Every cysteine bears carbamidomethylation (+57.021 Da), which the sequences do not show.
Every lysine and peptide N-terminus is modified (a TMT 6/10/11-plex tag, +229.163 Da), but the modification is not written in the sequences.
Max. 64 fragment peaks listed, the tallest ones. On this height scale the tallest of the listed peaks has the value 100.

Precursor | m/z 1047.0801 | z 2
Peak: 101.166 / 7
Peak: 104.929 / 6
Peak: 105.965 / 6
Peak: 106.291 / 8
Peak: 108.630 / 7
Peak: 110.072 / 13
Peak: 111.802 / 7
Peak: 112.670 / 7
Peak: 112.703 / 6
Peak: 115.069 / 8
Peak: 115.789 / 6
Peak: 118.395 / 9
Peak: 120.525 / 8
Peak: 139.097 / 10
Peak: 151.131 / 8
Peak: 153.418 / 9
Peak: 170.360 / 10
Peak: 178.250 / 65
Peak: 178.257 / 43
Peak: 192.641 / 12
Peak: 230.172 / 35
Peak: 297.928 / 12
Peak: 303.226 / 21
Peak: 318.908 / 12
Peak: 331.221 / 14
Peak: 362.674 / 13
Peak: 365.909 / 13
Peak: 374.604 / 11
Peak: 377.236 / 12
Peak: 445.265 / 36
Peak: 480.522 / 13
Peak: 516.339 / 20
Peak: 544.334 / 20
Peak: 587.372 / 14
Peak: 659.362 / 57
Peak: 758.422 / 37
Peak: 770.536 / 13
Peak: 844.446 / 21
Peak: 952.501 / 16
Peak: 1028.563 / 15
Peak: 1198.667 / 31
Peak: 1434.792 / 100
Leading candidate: TNVN(+0.98)GGAIALGHPIGASGTR (90%)
Mods: deamidation on N4 | Chemical formula: C86[13C]4H150N27[15N]O29 | Calculated monoisotopic mass: 2092.1228 Da | Share of listed intensity explained: 55% | Backbone bonds with an ion: 9 of 19 | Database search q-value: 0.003 | Protein match: Acetyl-CoA acetyltransferase (Dhaf_2857, B8FXG1) | Protein positions: 338-357 | Protein's organism: Desulfitobacterium hafniense | Order taken from the database: G5-A7, I8-A9, P13-R20
Peak annotations:
y8 758.422
y10 952.501
y16 1434.792
b1 331.221
b2 445.265
b3 544.334
b4 659.362
b7 844.446
b9 1028.563
b11 1198.667
a1 303.226
a3 516.339
imm(H) 110.072
whole tag 230.172

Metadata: The sample originates from Desulfitobacterium hafniense DCB-2. Conditions of this sample: strain: DCB-2; material: cells; extract: OFF-Gel peptide fraction; fraction: 10. Proteolysis was carried out with trypsin. Instrument: Orbitrap Fusion Lumos (fragmentation by HCD).